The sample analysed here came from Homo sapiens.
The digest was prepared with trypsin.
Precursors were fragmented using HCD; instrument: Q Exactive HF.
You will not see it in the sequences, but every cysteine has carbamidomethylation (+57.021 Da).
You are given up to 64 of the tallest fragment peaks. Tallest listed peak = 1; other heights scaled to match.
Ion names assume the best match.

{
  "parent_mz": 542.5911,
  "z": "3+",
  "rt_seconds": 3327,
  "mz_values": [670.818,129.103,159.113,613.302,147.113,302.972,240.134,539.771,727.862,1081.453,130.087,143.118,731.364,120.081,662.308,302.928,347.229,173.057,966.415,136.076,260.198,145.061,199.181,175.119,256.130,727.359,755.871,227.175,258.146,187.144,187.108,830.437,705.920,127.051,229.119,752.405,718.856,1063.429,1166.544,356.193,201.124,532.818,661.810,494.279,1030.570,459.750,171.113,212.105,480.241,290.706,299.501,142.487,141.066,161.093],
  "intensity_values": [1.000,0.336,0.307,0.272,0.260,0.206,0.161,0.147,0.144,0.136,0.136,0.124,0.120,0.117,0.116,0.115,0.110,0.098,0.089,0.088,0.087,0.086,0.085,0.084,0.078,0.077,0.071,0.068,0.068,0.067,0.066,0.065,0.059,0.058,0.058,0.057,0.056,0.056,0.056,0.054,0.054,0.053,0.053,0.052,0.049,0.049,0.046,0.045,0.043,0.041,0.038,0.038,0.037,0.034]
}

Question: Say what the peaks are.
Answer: 147.113 y1+ +K; 260.198 y2+ +L; 347.229 y3+ +S; 459.750 y8++; 539.771 y9++ +C; 613.302 y10++ +F; 670.818 y11++ +D; 727.359 y12++ +L; 755.871 y13++ +G; 173.057 b2+ +DG; 129.103 y1-H2O+; 130.087 y1-NH3+; 661.810 y11-H2O++; 662.308 y11-NH3++; 718.856 y12-NH3++; 145.061 a2+; 258.146 a3+; 143.118 int GL-CO; 159.113 int VS-CO; 171.113 int GL; 187.108 int VS; 201.124 int SL; 229.119 int LD; 120.081 immonium F

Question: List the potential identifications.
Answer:
* DGLDFCRDSNVSLK | 0.99

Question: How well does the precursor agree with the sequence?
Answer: We calculate m/z 542.5911, so the error is 0.0 ppm.

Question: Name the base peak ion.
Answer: m/z: 670.818 | Ion: y11++ | Description: the last 11 residues (DFCRDSNVSLK), charge 2+

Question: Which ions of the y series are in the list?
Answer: y1, y2, y3, y8, y9, y10, y11, y12 and y13.

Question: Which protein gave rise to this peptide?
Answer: Histone acetyltransferase KAT6A (KAT6A, Q92794), residues 388 to 401.